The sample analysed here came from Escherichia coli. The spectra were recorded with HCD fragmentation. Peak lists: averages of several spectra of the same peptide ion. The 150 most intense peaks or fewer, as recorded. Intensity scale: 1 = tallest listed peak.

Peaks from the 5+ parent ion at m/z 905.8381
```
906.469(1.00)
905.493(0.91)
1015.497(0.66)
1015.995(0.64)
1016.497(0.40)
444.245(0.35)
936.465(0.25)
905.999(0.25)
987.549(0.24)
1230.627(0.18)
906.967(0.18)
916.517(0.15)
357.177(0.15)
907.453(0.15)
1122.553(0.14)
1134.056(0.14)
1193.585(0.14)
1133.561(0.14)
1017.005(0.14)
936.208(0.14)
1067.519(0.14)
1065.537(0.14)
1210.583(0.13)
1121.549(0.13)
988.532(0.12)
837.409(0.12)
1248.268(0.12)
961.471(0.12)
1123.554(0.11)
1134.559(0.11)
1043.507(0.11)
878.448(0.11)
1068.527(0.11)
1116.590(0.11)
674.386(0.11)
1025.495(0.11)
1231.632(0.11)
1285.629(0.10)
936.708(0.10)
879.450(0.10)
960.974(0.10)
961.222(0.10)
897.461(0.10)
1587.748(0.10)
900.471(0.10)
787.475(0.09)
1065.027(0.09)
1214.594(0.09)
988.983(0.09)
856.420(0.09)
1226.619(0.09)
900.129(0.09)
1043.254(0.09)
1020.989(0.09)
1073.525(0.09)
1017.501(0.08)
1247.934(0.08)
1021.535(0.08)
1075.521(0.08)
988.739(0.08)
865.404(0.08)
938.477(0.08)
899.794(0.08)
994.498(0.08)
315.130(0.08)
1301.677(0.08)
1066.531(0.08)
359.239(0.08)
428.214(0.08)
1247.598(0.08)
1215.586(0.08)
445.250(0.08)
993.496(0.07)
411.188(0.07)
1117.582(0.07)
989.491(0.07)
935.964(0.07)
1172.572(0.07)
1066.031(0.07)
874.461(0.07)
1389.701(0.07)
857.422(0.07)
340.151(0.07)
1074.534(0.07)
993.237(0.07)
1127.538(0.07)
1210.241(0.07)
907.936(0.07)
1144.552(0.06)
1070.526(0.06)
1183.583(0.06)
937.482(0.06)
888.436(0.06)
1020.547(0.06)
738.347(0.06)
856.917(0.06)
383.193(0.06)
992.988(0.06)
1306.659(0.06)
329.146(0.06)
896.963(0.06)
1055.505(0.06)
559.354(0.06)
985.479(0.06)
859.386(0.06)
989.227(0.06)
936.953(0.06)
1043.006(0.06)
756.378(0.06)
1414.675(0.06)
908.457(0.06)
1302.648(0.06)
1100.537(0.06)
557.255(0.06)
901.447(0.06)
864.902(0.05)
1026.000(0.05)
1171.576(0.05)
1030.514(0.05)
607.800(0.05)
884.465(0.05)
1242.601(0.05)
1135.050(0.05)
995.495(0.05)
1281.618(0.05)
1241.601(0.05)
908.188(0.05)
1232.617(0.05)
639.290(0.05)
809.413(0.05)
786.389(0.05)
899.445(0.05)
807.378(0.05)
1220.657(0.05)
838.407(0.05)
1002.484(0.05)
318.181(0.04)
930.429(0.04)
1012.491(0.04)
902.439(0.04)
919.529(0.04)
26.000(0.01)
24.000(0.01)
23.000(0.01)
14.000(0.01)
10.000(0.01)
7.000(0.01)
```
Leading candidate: LNEAEQVLDM(+15.99)FGDHFGLN(+0.98)IVHVPAEDRFLSALAGENDPEAK
Probability: 90%
PTMs: oxidation on M10 and deamidation on N18
Molecular formula: C199H302N52O67S
Matched intensity: 31%
Bonds covered: 13 of 40
Source protein: GMP synthase [glutamine-hydrolyzing] (guaA, P04079)
Residues: 267-307
Order not shown by the fragments: L1-E3, Q6-L8, M10-V20, P23-D26, R27-A31, G34-D37, P38-K41
Fragment matches: {"315.13": "internal NEA", "318.18": "internal FGL", "329.15": "internal AEQ", "340.15": "b3-NH3", "357.18": "b3", "411.19": "b4-NH3", "428.21": "b4", "444.25": "y4", "445.25": "y4 M+1", "557.26": "b5", "809.41": "y15++", "859.39": "y8", "897.46": "b8", "902.44": "precursor-NH3^5", "930.43": "y9", "994.50": "b9-H2O", "995.50": "b9-H2O M+1", "1012.49": "b9", "1015.50": "y19++", "1016.00": "y19++ M+1", "1016.50": "y19++ M+2", "1017.01": "y19++ M+3", "1025.50": "y10-H2O", "1043.51": "y10", "1065.03": "y20++", "1065.54": "y20++ M+1", "1066.03": "y20++ M+2", "1066.53": "y20++ M+3", "1133.56": "y21++", "1134.06": "y21++ M+1", "1134.56": "y21++ M+2", "1135.05": "y21++ M+3", "1210.24": "y33+++", "1210.58": "y33+++ M+1", "1230.63": "y23-H2O++", "1242.60": "b11-CH4SO"}